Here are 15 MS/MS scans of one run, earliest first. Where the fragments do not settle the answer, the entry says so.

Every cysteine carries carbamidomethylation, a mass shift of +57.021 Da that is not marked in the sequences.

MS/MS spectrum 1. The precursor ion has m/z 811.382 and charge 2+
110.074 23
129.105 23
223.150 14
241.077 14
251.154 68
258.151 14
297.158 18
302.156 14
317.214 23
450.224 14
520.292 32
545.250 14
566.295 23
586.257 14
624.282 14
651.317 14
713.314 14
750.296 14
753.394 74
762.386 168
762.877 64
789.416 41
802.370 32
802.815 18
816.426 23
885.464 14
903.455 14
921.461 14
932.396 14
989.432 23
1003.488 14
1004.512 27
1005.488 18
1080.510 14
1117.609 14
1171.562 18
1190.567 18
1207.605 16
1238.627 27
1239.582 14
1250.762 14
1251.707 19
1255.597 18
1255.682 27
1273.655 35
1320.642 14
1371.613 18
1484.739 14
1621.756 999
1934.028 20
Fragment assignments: 110.074 is immonium H; 251.154 is b2; 317.214 is y3; 450.224 is y9-H2O^2; 520.292 is b5-H3PO4; 762.386 is prec-H3PO4^2; 789.416 is y8; 802.370 is prec-H2O^2; 989.432 is b9; 1004.512 is y10; 1273.655 is y13-H3PO4; 1320.642 is b13-H3PO4; 1371.613 is y13; 1621.756 is prec
Peptide: HLSS[Phospho]LSQVGNSDIGK 0.45 / HLS[Phospho]SLSQVGNSDIGK 0.40
The peaks do not settle the modification site.

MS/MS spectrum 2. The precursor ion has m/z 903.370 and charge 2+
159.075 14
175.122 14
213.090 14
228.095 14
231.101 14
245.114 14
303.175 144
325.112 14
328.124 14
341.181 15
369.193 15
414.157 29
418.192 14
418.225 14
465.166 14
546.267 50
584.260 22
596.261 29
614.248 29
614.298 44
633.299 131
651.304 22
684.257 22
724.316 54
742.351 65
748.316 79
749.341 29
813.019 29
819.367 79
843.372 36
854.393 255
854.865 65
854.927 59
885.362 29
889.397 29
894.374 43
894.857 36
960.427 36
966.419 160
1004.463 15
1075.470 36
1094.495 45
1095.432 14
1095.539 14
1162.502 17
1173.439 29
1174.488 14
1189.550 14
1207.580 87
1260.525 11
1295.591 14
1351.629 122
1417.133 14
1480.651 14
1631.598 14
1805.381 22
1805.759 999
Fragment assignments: 159.075 is b2; 228.095 is b3-H3PO4; 303.175 is y2; 414.157 is b5-H3PO4; 546.267 is y5; 633.299 is y6; 742.351 is b8-H3PO4; 748.316 is y7; 819.367 is y8; 854.393 is prec-H3PO4^2; 889.397 is b9-H3PO4; 894.374 is prec-H2O^2; 894.857 is prec-NH3^2; 960.427 is b10-H3PO4; 966.419 is y9; 1075.470 is b11-H3PO4; 1094.495 is y10; 1162.502 is b12-H3PO4; 1173.439 is b11; 1189.550 is y11-H2O; 1207.580 is y11; 1351.629 is y13; 1480.651 is y14; 1631.598 is b16
Peptide: SAS[Phospho]EGSLQFADSGADQR 0.75 / S[Phospho]ASEGSLQFADSGADQR 0.20
The peaks do not settle the modification site.

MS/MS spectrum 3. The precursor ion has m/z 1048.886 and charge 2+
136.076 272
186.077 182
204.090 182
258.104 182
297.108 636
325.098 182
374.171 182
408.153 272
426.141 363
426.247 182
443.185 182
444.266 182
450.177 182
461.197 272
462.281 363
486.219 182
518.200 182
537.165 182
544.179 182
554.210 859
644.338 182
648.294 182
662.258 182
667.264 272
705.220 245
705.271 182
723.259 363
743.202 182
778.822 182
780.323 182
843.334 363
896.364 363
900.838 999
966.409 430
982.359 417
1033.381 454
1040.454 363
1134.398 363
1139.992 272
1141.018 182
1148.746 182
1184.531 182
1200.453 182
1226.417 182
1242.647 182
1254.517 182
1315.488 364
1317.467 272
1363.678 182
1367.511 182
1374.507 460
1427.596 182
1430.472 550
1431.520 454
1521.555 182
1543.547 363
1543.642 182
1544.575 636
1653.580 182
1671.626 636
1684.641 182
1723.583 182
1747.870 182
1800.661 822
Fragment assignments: 136.076 is immonium Y; 297.108 is y2; 374.171 is b5; 443.185 is b6-H2O; 461.197 is b6; 486.219 is internal DIQE; 554.210 is y4; 723.259 is b8; 966.409 is y8; 1033.381 is b12-H3PO4; 1317.467 is y11; 1374.507 is y12; 1430.472 is b15; 1521.555 is y13; 1543.547 is b16; 1653.580 is b17-H2O; 1671.626 is b17; 1723.583 is y15; 1800.661 is b18
Peptide: SSGAASDM[Oxidation]GPSS[Phospho]PSDIQEYD 0.65 / SSGAASDM[Oxidation]GPS[Phospho]SPSDIQEYD 0.30
The peaks do not settle the modification site.

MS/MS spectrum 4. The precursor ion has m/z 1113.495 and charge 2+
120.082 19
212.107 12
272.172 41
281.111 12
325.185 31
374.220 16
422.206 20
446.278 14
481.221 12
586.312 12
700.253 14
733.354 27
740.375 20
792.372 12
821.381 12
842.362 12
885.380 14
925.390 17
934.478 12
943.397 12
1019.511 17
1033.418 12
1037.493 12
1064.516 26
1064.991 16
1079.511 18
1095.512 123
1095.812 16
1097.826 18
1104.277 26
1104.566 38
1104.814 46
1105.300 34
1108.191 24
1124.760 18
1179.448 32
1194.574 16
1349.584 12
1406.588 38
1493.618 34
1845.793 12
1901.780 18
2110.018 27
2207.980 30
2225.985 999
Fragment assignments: 120.082 is immonium F; 212.107 is b2; 272.172 is y2; 325.185 is b3; 422.206 is b5-NH3; 700.253 is y6; 733.354 is b7; 885.380 is y17-H2O^2; 1064.516 is prec-H3PO4^2; 1179.448 is y11; 1194.574 is b12; 1349.584 is y13; 1406.588 is y14; 1493.618 is y15; 1901.780 is y19; 2225.985 is prec
Peptide: NPIGGFFSGGLFGSTSSSSS[Phospho]PR 0.60 / NPIGGFFSGGLFGSTSS[Phospho]SSSPR 0.10 / NPIGGFFSGGLFGSTSSS[Phospho]SSPR 0.10 / NPIGGFFSGGLFGSTSSSS[Phospho]SPR 0.10
The peaks do not settle the modification site.

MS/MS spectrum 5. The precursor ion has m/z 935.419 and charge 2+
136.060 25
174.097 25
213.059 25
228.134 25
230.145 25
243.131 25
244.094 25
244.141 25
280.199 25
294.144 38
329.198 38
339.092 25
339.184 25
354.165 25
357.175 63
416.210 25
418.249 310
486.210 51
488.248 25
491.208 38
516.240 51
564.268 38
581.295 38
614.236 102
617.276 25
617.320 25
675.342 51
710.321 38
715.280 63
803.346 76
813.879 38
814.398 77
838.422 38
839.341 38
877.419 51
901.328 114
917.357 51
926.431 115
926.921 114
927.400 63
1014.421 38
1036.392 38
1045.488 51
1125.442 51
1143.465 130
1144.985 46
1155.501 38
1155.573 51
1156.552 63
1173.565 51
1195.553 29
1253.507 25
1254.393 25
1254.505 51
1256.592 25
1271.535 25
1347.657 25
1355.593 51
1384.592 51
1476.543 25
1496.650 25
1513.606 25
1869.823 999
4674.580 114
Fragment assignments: 244.094 is b2; 357.175 is b3; 486.210 is b4; 581.295 is b5-H2O; 614.236 is y5; 715.280 is y6; 813.879 is y14^2; 901.328 is y8; 1014.421 is y9; 1045.488 is y10-H3PO4; 1125.442 is y10-H2O; 1143.465 is y10; 1155.573 is b10; 1173.565 is y11-H3PO4; 1253.507 is y11-H2O; 1254.505 is y11-NH3; 1256.592 is b11; 1271.535 is y11; 1384.592 is y12; 1496.650 is y13-NH3; 1869.823 is prec
Peptide: ENLELQELGETGSS[Phospho]QR 0.65 / ENLELQELGETGS[Phospho]SQR 0.35
The peaks do not settle the modification site.

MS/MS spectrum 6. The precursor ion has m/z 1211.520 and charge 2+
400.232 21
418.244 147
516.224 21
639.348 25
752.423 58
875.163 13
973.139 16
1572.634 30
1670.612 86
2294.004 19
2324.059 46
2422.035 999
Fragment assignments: 639.348 is b6; 752.423 is b7; 1572.634 is y14-H3PO4; 1670.612 is y14; 2422.035 is prec
Peptide: APITQQLPGESDEEYAEYSS[Phospho]K 0.20 / APITQQLPGESDEEYAEYS[Phospho]SK 0.20 / APITQQLPGES[Phospho]DEEYAEYSSK 0.15
The peaks do not settle the modification site.

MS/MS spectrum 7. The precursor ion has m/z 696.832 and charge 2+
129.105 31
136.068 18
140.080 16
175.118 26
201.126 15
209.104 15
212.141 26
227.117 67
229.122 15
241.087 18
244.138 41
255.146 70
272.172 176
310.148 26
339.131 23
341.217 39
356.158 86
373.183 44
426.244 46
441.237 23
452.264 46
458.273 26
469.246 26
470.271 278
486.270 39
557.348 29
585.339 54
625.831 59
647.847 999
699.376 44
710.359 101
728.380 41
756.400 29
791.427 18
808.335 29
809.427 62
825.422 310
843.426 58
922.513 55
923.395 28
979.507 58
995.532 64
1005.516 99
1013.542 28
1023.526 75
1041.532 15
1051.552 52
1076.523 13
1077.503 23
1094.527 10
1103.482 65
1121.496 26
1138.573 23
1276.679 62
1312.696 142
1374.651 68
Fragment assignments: 175.118 is y1; 227.117 is b2-NH3; 244.138 is b2; 255.146 is y2-NH3; 272.172 is y2; 339.131 is y6-NH3^2; 356.158 is b3-NH3; 373.183 is b3; 452.264 is y4-H2O; 458.273 is a4; 469.246 is b4-NH3; 470.271 is y4; 486.270 is b4; 585.339 is b5; 647.847 is prec-H3PO4^2; 699.376 is b7; 710.359 is y8-H3PO4; 756.400 is b8; 808.335 is y8; 809.427 is y9-H3PO4; 825.422 is b9-H3PO4; 922.513 is y10-H3PO4; 923.395 is b9; 1023.526 is b11-H3PO4; 1051.552 is y11-H3PO4; 1103.482 is b11-H2O; 1121.496 is b11
Peptide: SRELVGGGS[Phospho]PTPR 0.90
Intensity explained: 72%
Backbone bonds with an ion: 9 of 12

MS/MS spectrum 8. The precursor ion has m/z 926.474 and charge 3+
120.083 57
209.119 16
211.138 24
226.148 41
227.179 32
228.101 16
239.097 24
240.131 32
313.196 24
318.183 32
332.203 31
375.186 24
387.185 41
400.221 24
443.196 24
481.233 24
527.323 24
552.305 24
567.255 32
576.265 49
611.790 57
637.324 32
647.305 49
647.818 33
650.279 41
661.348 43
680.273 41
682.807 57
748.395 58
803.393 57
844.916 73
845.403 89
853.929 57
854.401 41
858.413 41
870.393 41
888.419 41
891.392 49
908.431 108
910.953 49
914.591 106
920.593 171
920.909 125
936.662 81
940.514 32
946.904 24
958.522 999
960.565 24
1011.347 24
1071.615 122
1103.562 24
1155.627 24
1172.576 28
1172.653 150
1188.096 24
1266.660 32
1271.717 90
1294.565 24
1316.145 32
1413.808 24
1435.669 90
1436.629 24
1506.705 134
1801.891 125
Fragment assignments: 387.185 is y3-NH3; 552.305 is b6-H2O; 567.255 is b12-H2O^2; 576.265 is b12^2; 611.790 is b13^2; 647.305 is b14^2; 661.348 is y6; 680.273 is internal PSSLS[Phospho]Q; 682.807 is b15^2; 748.395 is y7; 803.393 is b18^2; 844.916 is b19-H2O^2; 845.403 is b19-NH3^2; 853.929 is b19^2; 940.514 is y9-H2O; 958.522 is y9; 1071.615 is y10; 1155.627 is y11-NH3; 1172.653 is y11; 1266.660 is b15-H3PO4; 1271.717 is y12; 1316.145 is b28^2; 1413.808 is y14; 1435.669 is b16; 1506.705 is b17; 1801.891 is b20-H2O
Peptide: KGPSSLS[Phospho]QGSAAAAAAAVTIPISSGIQEK 0.25 / KGPSS[Phospho]LSQGSAAAAAAAVTIPISSGIQEK 0.25 / KGPS[Phospho]SLSQGSAAAAAAAVTIPISSGIQEK 0.20 / KGPSSLSQGS[Phospho]AAAAAAAVTIPISSGIQEK 0.15
The peaks do not settle the modification site.

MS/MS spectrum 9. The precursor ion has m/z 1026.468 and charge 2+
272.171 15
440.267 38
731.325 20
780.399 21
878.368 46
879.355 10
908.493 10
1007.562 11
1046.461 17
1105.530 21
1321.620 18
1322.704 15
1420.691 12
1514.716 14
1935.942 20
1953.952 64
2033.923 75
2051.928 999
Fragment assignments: 272.171 is y2; 440.267 is y4; 731.325 is b8; 780.399 is y8-H3PO4; 878.368 is y8; 908.493 is y9-H3PO4; 1007.562 is y10-H3PO4; 1046.461 is b11; 1105.530 is y10; 1321.620 is y12; 1322.704 is y13-H3PO4; 1420.691 is y13; 1514.716 is b16-H3PO4; 2051.928 is prec
Peptide: EDSSAAAVTDVKPSSS[Phospho]PAPR 0.60 / EDSSAAAVTDVKPSS[Phospho]SPAPR 0.15 / EDSSAAAVTDVKPS[Phospho]SSPAPR 0.10
The peaks do not settle the modification site.

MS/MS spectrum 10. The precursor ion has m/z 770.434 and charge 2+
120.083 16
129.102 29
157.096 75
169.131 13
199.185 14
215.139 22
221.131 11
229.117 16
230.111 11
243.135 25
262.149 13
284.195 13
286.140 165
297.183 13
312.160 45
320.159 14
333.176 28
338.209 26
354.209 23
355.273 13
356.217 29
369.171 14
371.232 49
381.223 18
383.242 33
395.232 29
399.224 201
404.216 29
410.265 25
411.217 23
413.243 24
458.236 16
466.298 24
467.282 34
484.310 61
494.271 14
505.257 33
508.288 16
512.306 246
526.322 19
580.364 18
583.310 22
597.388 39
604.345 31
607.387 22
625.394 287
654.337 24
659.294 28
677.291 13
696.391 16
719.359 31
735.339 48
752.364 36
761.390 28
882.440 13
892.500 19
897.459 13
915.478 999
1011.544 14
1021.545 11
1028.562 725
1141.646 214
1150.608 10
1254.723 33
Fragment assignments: 129.102 is a2; 157.096 is b2; 215.139 is internal EL-CO; 229.117 is internal VE; 243.135 is internal EL; 286.140 is b3; 333.176 is y3; 338.209 is internal ELI-H2O; 356.217 is internal ELI; 399.224 is b4; 404.216 is y4; 458.236 is y9^2; 484.310 is a5; 505.257 is y5; 512.306 is b5; 583.310 is internal PVDVTA; 607.387 is b6-H2O; 625.394 is b6; 719.359 is y7; 897.459 is y9-H2O; 915.478 is y9; 1011.544 is y10-NH3; 1028.562 is y10; 1141.646 is y11; 1254.723 is y12
Peptide: GVELILPVDVTAADK 0.99
Intensity explained: 80%
Backbone bonds with an ion: 9 of 14

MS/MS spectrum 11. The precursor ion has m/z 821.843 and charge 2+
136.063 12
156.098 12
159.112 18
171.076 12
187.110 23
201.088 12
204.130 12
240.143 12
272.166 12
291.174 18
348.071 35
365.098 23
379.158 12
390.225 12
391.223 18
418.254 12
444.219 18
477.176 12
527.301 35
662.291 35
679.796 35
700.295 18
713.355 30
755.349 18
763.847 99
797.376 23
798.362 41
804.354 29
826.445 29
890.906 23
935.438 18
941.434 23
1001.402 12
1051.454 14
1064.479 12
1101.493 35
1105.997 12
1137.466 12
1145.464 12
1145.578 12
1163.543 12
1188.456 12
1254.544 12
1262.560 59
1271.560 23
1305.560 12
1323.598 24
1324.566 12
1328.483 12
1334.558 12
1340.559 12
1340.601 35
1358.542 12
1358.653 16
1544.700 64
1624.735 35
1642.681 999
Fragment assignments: 159.112 is a2; 187.110 is b2; 527.301 is y5; 679.796 is y13-H3PO4^2; 713.355 is y7; 826.445 is y8; 1101.493 is y10; 1254.544 is b12-H3PO4; 1271.560 is y12-H3PO4; 1642.681 is prec
Peptide: SVSS[Phospho]TCDLADHVSGK 0.30 / SVS[Phospho]STCDLADHVSGK 0.30 / SVSST[Phospho]CDLADHVSGK 0.20 / S[Phospho]VSSTCDLADHVSGK 0.05
The peaks do not settle the modification site.

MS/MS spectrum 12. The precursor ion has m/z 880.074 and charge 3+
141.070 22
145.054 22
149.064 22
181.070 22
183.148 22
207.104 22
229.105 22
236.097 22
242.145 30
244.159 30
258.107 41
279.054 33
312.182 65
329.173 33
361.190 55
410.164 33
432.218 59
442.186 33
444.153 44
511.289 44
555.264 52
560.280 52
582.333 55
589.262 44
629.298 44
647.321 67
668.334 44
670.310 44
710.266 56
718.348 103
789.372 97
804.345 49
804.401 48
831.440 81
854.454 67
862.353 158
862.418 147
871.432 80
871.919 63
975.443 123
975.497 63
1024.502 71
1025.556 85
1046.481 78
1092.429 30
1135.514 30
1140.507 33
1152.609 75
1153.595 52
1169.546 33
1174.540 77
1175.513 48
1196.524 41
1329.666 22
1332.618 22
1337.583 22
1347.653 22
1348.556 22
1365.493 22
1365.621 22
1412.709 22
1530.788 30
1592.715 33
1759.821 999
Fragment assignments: 258.107 is internal DAA; 432.218 is y4; 511.289 is b6-H3PO4; 560.280 is y5; 582.333 is b7-H3PO4; 629.298 is y6-H2O; 647.321 is y6; 718.348 is y7; 789.372 is y8; 975.443 is y10; 1046.481 is y11; 1174.540 is y12; 1175.513 is y24-NH3^2; 1592.715 is b16
Peptide: LASS[Phospho]GLAEAEDAAVVQAGEAASQAGER 0.50 / LAS[Phospho]SGLAEAEDAAVVQAGEAASQAGER 0.40
The peaks do not settle the modification site.

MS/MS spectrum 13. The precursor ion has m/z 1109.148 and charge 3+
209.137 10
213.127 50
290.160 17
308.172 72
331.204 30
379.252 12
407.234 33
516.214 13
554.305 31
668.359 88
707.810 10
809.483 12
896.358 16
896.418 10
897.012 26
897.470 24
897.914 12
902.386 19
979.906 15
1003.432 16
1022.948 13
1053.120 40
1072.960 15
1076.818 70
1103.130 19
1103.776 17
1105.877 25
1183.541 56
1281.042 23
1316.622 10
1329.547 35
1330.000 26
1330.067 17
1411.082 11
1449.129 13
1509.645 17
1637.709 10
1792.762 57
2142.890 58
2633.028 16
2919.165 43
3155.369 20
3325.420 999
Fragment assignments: 290.160 is b3-H2O; 308.172 is b3; 331.204 is y3; 407.234 is b4; 554.305 is b5; 668.359 is b6; 979.906 is y17^2; 1022.948 is y19-H3PO4^2; 1103.130 is prec-H2O^3; 1183.541 is b11; 1281.042 is y23^2; 1316.622 is y12-H3PO4; 1329.547 is y24^2; 1449.129 is b27-H3PO4^2; 1509.645 is y27^2; 1637.709 is b16-H2O; 2142.890 is y19; 2919.165 is y26; 3155.369 is y28; 3325.420 is prec
Peptide: AVHVFNPESSDPSSSNQQNEDEVSSRS[Phospho]PSK 0.50 / AVHVFNPESSDPSSSNQQNEDEVSS[Phospho]RSPSK 0.15 / AVHVFNPESSDPSSSNQQNEDEVS[Phospho]SRSPSK 0.15 / AVHVFNPESSDPSS[Phospho]SNQQNEDEVSSRSPSK 0.05
The peaks do not settle the modification site.

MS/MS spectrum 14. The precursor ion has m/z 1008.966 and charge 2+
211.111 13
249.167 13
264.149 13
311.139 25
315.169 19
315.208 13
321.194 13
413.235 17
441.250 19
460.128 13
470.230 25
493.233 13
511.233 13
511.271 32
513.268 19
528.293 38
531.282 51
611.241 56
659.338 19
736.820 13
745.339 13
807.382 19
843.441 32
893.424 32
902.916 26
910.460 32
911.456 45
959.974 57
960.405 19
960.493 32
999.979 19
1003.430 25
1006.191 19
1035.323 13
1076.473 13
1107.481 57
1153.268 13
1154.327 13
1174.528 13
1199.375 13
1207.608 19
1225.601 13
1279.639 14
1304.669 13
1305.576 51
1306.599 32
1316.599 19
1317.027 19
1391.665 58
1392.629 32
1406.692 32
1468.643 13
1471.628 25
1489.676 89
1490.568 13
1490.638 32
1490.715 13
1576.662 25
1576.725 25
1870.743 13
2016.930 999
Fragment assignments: 311.139 is b4-NH3; 315.169 is internal GGLS; 441.250 is b5; 513.268 is y5-H2O; 528.293 is b6; 531.282 is y5; 659.338 is y6; 736.820 is y14-NH3^2; 745.339 is y14^2; 843.441 is y8; 893.424 is b10-NH3; 910.460 is b10; 959.974 is prec-H3PO4^2; 999.979 is prec-H2O^2; 1107.481 is y10; 1174.528 is b12; 1207.608 is y12-H3PO4; 1305.576 is y12; 1391.665 is y14-H3PO4; 1392.629 is y13; 1468.643 is b15-H2O; 1471.628 is y14-H2O; 1489.676 is y14; 1576.725 is y15
Peptide: NVGGLSPSPTPS[Phospho]PSQPESAK 0.85
Intensity explained: 31%
Backbone bonds with an ion: 8 of 19

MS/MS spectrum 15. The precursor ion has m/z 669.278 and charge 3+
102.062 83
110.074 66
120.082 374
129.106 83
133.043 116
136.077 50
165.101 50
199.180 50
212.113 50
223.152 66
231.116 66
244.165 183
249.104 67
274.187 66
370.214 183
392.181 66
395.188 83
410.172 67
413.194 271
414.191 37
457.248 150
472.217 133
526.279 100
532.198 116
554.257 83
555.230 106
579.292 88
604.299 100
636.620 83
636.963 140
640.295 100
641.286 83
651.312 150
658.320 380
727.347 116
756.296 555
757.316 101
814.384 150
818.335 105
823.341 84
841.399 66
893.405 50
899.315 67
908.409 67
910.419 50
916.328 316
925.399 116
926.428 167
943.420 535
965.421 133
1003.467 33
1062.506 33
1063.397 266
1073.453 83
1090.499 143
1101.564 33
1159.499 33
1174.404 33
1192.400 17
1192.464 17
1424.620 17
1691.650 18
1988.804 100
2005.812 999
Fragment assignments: 110.074 is immonium H; 120.082 is immonium F; 133.043 is immonium C(cam); 244.165 is y2; 370.214 is y4-H3PO4; 395.188 is b3-H2O; 413.194 is b3; 457.248 is y5-H3PO4; 472.217 is b8^2; 526.279 is b4; 532.198 is y9^2; 636.620 is prec-H3PO4^3; 658.320 is y7-H3PO4; 727.347 is b6; 756.296 is y7; 814.384 is b7; 818.335 is y8-H3PO4; 916.328 is y8; 925.399 is b8-H2O; 943.420 is b8; 965.421 is y9-H3PO4; 1062.506 is a9; 1063.397 is y9; 1073.453 is b9-NH3; 1090.499 is b9; 1174.404 is y10-H2O; 2005.812 is prec
Peptide: FQHLSNSEFCSNSGS[Phospho]PK 0.95
Intensity explained: 69%
Backbone bonds with an ion: 8 of 16

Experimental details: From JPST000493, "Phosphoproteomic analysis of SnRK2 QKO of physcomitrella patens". The study looks for phosphoproteins that act downstream of SnRK2 protein kinases in abscisic acid (ABA) signalling in the moss Physcomitrella patens. Phosphoproteomes of a SnRK2 quadruple knockout mutant were measured by label-free LC-MS/MS, presumably alongside wild type. Recorded for this sample: organism: Physcomitrella patens. Peptides were generated by digestion with trypsin. The measurements were made on TripleTOF 5600.